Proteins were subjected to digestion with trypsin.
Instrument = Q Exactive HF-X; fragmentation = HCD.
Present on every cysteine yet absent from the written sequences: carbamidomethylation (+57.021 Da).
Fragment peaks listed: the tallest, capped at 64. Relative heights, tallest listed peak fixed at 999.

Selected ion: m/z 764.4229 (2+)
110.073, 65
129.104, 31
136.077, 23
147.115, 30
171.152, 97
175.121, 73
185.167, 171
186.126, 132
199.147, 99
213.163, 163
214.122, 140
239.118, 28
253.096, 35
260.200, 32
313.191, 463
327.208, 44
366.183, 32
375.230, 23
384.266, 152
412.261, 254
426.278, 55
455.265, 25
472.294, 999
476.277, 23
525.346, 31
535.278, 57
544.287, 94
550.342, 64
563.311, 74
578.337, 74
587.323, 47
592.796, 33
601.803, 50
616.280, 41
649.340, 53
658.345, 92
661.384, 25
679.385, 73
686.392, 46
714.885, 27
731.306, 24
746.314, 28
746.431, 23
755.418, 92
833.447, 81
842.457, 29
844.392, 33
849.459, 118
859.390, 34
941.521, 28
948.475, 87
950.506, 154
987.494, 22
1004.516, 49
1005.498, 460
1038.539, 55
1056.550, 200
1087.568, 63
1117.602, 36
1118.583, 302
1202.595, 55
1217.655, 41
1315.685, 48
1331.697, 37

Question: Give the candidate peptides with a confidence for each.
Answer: VILDHTYVDPSLR (0.99)

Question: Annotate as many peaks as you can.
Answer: 110.073: imm(H); 136.077: imm(Y); 175.121: y1; 185.167: a2; 213.163: b2; 239.118: internal-HT; 253.096: internal-DH; 366.183: internal-LDH; 455.265: y4-NH3; 472.294: y4; 535.278: y9-H2O++; 544.287: y9++; 550.342: a5; 578.337: b5; 587.323: y5; 592.796: y10-H2O++; 601.803: y10++; 649.340: y11-H2O++; 658.345: y11++; 679.385: b6; 686.392: y6; 714.885: y12++; 755.418: precursor-H2O++; 842.457: b7; 849.459: y7; 941.521: b8; 950.506: y8; 1038.539: b9-H2O; 1056.550: b9; 1087.568: y9; 1202.595: y10; 1315.685: y11
Likely interfering peptide: VVNVIGNGNVSTDIK [z=2] - 147.115: y1; 199.147: b2; 260.200: y2; 313.191: b3; 375.230: y3; 412.261: b4; 476.277: y4; 525.346: b5; 563.311: y5; 833.447: y8; 1004.516: y10; 1117.602: y11